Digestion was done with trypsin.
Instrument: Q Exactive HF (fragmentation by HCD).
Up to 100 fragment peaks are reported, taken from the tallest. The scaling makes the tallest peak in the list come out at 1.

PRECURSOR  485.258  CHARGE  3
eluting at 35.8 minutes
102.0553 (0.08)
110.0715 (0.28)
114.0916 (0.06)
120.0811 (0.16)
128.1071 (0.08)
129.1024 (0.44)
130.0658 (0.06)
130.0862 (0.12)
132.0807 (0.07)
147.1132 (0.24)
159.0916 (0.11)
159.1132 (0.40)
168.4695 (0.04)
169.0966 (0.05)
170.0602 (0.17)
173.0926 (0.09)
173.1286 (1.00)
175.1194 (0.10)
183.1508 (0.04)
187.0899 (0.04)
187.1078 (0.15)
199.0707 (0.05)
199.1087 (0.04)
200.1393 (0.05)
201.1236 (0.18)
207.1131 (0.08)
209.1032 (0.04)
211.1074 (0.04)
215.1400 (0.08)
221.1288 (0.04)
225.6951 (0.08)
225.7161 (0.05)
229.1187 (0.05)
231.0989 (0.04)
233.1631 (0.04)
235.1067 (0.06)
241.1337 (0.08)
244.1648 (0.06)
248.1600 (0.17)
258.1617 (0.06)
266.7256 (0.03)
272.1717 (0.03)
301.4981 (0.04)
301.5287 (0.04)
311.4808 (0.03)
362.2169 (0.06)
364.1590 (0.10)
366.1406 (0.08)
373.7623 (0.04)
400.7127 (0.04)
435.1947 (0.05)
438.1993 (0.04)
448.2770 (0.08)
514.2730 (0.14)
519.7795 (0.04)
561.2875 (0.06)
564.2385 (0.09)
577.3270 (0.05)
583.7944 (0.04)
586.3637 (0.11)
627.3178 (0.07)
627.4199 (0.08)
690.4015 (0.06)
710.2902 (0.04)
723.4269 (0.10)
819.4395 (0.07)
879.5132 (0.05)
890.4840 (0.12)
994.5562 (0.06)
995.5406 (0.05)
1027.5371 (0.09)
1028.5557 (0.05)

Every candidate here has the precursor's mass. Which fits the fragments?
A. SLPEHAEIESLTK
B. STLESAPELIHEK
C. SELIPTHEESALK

Chosen: A (SLPEHAEIESLTK). b and y ions with a match: 11 for A, 2 for B and 1 for C.

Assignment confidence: 0.99
Labelled peaks:
E immonium	102.0553
H immonium	110.0715
y1-H2O	129.1024
y1-NH3	130.0862
y1	147.1132
a2	173.1286
b2	201.1236
y2	248.1600
int(PEH)	364.1590
int(PEHA)	435.1947
y4	448.2770
y9²⁺	514.2730
int(PEHAE)	564.2385
y5	577.3270
y11²⁺	627.3178
y6	690.4015
y7	819.4395
y8	890.4840
y9	1027.5371